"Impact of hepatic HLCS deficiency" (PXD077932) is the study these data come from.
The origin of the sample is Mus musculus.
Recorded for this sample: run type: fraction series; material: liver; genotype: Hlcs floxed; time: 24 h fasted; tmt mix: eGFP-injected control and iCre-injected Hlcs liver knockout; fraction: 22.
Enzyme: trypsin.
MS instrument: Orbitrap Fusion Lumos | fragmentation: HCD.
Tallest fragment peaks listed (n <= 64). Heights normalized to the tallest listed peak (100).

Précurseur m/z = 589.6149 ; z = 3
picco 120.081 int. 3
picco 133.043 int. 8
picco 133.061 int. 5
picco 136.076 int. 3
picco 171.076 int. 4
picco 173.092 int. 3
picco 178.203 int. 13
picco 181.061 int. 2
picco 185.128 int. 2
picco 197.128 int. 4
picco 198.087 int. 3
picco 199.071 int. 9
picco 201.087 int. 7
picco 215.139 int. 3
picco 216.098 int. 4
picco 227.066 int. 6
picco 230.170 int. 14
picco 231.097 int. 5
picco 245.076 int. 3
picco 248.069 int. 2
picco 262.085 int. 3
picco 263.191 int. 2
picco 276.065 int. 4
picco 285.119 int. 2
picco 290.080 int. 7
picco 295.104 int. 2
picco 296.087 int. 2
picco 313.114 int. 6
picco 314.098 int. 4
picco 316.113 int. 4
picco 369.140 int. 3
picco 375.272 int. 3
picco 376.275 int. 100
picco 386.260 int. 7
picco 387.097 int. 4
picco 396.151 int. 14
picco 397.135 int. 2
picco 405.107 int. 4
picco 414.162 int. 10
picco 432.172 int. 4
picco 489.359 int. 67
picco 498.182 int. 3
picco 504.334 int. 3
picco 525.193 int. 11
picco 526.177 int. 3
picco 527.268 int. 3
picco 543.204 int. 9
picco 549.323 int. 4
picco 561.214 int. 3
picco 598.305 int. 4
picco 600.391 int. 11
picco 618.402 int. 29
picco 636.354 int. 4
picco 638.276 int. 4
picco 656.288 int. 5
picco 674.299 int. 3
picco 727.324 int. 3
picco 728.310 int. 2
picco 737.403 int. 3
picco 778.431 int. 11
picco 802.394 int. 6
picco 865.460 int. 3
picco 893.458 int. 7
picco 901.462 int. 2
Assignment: ESNTELAEDC[+57.0215]EIK[+229.1629]
Probability correct: 99%
Formula: C69[13C]4H120N17[15N]O30S; Calculated monoisotopic mass: 1765.8243 Da; Share of listed intensity explained: 74%; Taxon: Mus musculus; Precursor neutral mass: 1765.823 Da; Residues the ladder does not order: E1-T4, A7-E8
Annotated peaks: 376.275 = y1, 489.359 = y2, 618.402 = y3, 230.170 = whole tag, 778.431 = y4, 600.391 = y3-H2O, 414.162 = b4-H2O, 199.071 = b2-H2O, 543.204 = b5-H2O, 133.043 = C(cam) immonium, 201.087 = int. AE, 893.458 = y5, 290.080 = int. C[+57.0215]E, 227.066 = int. ED-H2O, 313.114 = b3-H2O, 656.288 = b6-H2O, 231.097 = int. TE, 276.065 = int. DC[+57.0215], 405.107 = int. EDC[+57.0215], 432.172 = b4, 216.098 = int. NT, 387.097 = int. EDC[+57.0215]-H2O, 316.113 = int. AED, 314.098 = b3-NH3, 561.214 = b5, 173.092 = int. AE-CO, 674.299 = b6, 727.324 = b7-H2O, 262.085 = int. C[+57.0215]E-CO, 198.087 = int. NT-H2O, 245.076 = int. ED, 248.069 = int. DC[+57.0215]-CO, 185.128 = int. LA, 728.310 = b7-NH3